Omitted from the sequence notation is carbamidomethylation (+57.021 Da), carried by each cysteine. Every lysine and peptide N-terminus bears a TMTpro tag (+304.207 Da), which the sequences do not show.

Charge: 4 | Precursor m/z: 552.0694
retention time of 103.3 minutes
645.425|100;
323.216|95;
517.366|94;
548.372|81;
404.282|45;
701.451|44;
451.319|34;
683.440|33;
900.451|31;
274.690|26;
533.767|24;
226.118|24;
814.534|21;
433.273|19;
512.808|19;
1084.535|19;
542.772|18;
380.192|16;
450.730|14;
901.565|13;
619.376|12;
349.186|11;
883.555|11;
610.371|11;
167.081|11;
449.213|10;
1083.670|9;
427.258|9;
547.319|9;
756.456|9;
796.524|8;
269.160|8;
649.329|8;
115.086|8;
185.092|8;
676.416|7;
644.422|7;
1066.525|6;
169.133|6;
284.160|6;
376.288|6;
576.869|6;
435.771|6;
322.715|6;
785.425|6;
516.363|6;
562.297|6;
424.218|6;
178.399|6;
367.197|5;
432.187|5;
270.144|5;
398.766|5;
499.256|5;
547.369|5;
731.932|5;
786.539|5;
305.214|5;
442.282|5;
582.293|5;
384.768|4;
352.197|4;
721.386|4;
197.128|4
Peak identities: {"internal PS-18": 167.081, "internal PS": 185.092, "internal PQ": 226.118, "y2^2+": 274.690, "whole tag": 305.214, "y3^2+": 323.216, "a1": 376.288, "internal PGPQ": 380.192, "b1": 404.282, "y5-17^2+": 427.258, "y5^2+": 435.771, "y1": 451.319, "y7^2+": 512.808, "b2": 517.366, "y8-98^2+": 547.319, "y2": 548.372, "y3": 645.425, "b4-18": 683.440, "b4": 701.451, "y4-17": 756.456, "a5": 786.539, "b5-18": 796.524, "b5": 814.534, "b6-18": 883.555, "b6": 901.565, "b8-98": 1083.670}
Best match: VLPSISLS[Phospho]PGPQPPK [0.98]
Cleavages seen: 10 of 14; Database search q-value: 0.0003; Protein: Cell cycle checkpoint control protein RAD9A (RAD9A, Q99638); Organism: Homo sapiens; Precursor neutral mass: 2204.248 Da

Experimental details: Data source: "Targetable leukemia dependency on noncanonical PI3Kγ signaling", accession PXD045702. The sample material stems from Homo sapiens. Sample conditions: extract: phosphopeptide enrichment (Fe-NTA). Proteins were digested with trypsin. Tandem mass spectra were obtained on Orbitrap Fusion Lumos by means of HCD fragmentation.